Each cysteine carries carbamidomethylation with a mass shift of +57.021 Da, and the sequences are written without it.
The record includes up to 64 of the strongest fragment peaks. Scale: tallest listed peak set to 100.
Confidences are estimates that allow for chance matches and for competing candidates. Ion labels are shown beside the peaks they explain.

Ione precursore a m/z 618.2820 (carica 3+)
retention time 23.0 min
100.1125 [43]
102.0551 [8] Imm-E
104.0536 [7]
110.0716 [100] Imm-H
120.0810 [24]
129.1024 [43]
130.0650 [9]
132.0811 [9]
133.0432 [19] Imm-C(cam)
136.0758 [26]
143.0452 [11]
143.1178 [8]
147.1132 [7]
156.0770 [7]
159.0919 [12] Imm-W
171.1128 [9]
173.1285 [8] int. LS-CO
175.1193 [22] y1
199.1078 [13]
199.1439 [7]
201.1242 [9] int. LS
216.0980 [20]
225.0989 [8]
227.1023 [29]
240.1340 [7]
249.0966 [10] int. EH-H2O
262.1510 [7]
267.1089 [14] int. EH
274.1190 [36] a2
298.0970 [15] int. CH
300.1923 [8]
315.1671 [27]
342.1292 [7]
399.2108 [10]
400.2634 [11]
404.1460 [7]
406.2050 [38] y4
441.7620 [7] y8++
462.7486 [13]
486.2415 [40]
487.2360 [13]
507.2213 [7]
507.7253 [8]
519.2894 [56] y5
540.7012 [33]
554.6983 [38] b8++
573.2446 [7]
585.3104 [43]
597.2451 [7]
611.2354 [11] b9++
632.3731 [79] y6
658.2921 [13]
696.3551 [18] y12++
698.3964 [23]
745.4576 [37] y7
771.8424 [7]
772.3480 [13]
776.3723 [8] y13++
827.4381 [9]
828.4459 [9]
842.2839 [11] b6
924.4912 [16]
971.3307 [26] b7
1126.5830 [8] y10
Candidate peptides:
#1 DWCHQDEHLLLSSGR (prob. 0.99)
Precursor error: -4.3 ppm; Backbone bonds with an ion: 10 of 14; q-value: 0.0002; Species: Saccharomyces cerevisiae; Measured neutral mass: 1851.824 Da; Termini: one end was not made by the enzyme

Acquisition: The sample originates from Saccharomyces cerevisiae. Recorded for this sample: material: affinity-purified protein complexes from cell lysate; medium: YPD rich medium; time: grown to OD600 1.0; extract: anti-FLAG or IgG bead affinity purification, on-bead trypsin digest. Proteins were digested with trypsin. Mass spectrometer: Q Exactive HF. Fragmentation method: HCD.